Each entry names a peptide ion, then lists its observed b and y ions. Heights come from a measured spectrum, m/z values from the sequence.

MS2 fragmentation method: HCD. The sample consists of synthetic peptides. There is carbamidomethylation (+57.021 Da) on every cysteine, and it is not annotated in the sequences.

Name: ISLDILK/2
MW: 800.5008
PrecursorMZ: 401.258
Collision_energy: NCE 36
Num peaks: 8
147.113 65 y1
201.123 100 b2
260.197 69 y2
373.281 15 y3
429.234 25 b4
488.308 20 y4
601.392 11 y5
688.424 31 y6

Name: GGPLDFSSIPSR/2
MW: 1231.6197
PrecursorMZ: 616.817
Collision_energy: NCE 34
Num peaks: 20
115.050 1 b2
175.119 13 y1
212.103 57 b3
262.151 4 y2
325.187 7 b4
359.204 77 y3
397.214 1 y7(2+)
440.214 10 b5
472.288 13 y4
559.320 33 y5
559.796 11 y10(2+)
587.282 3 b6
646.352 77 y6
674.314 1 b7
761.346 1 b8
793.420 86 y7
874.430 1 b9
908.447 100 y8
1021.531 20 y9
1118.584 1 y10

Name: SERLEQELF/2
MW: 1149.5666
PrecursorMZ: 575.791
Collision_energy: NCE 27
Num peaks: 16
166.086 39 y1
217.082 2 b2
279.170 15 y2
308.158 1 b5(2+)
372.188 8 b6(2+)
373.183 3 b3
408.213 1 y3
436.709 29 b7(2+)
486.267 3 b4
493.251 7 b8(2+)
536.271 1 y4
615.310 13 b5
743.368 18 b6
872.411 100 b7
934.499 1 y7
985.495 43 b8

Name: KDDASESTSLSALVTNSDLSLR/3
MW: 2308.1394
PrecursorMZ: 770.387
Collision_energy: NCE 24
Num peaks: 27
175.119 10 y1
288.203 5 y2
375.235 12 y3
453.238 5 y8(2+)
488.319 9 y4
502.772 4 y9(2+)
561.251 6 b11(2+)
596.770 17 b12(2+)
603.346 10 y5
646.268 4 b6
653.312 25 b13(2+)
690.378 21 y6
702.846 7 b14(2+)
753.370 21 b15(2+)
804.421 43 y7
834.348 4 b8
905.469 100 y8
976.003 4 y19(2+)
1004.537 47 y9
1034.464 5 b10
1117.621 15 y10
1121.496 5 b11
1188.658 4 y11
1192.533 42 b12
1275.690 4 y12
1305.617 20 b13
1404.685 6 b14

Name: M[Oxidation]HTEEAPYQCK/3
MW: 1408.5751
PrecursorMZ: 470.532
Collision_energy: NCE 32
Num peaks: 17
147.113 11 y1
258.100 1 b4(2+)
285.102 33 b2
307.143 29 y2
322.621 5 b5(2+)
348.163 100 y5(2+)
358.139 1 b6(2+)
383.681 1 y6(2+)
386.149 11 b3
435.202 19 y3
515.192 22 b4
552.227 2 b9(2+)
598.265 56 y4
644.234 56 b5
695.318 86 y5
715.272 26 b6
766.355 4 y6

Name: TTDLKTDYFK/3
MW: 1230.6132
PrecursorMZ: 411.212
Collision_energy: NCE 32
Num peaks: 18
147.113 65 y1
203.103 21 b2
294.181 56 y2
318.130 7 b3
337.163 1 y5(2+)
401.211 27 y6(2+)
431.214 1 b4
457.245 51 y3
457.753 32 y7(2+)
515.266 24 y8(2+)
559.309 4 b5
565.790 14 y9(2+)
572.271 26 y4
673.319 100 y5
775.383 1 b7
801.414 48 y6
914.498 10 y7
1029.525 3 y8

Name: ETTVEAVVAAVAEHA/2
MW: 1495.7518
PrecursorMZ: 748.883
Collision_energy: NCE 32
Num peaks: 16
227.114 65 y2
332.145 29 b3
356.156 28 y3
427.194 63 y4
431.214 15 b4
526.262 31 y5
583.314 11 y12(2+)
597.299 32 y6
631.293 16 b6
668.336 57 y7
767.405 100 y8
866.473 76 y9
937.510 76 y10
1066.553 89 y11
1165.621 17 y12
1266.669 19 y13

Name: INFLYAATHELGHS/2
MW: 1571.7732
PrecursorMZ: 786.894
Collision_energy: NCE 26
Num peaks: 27
228.134 57 b2
243.109 9 y2
300.130 18 y3
375.203 100 b3
413.214 10 y4
461.723 2 y9(2+)
488.287 22 b4
542.257 6 y5
543.254 8 y10(2+)
599.796 11 y11(2+)
651.350 11 b5
673.330 52 y12(2+)
679.316 16 y6
722.387 6 b6
730.352 42 y13(2+)
734.373 31 b13(2+)
780.363 27 y7
793.424 4 b7
851.401 38 y8
922.438 66 y9
1031.531 3 b9
1085.501 88 y10
1160.573 7 b10
1198.585 28 y11
1273.658 10 b11
1330.679 11 b12
1345.654 13 y12

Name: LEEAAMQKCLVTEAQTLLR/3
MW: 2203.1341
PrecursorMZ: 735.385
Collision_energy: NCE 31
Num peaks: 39
175.119 15 y1
243.134 56 b2
288.203 10 y2
315.700 1 y5(2+)
351.219 1 y6(2+)
372.177 17 b3
401.287 8 y3
443.214 9 b4
451.226 1 b8(2+)
466.264 3 y8(2+)
502.335 21 y4
514.251 7 b5
531.241 10 b9(2+)
587.783 3 b10(2+)
630.393 29 y5
637.318 2 b11(2+)
645.291 5 b6
687.841 3 b12(2+)
701.430 53 y6
716.403 8 y12(2+)
752.363 1 b13(2+)
773.350 5 b7
780.432 3 y13(2+)
830.473 35 y7
845.953 6 y14(2+)
881.471 9 y15(2+)
901.445 4 b8
916.990 9 y16(2+)
931.521 100 y8
981.511 19 y17(2+)
1030.589 25 y9
1046.032 5 y18(2+)
1061.475 12 b9
1143.673 7 y10
1174.559 10 b10
1273.628 5 b11
1303.704 10 y11
1431.799 3 y12
1559.857 1 y13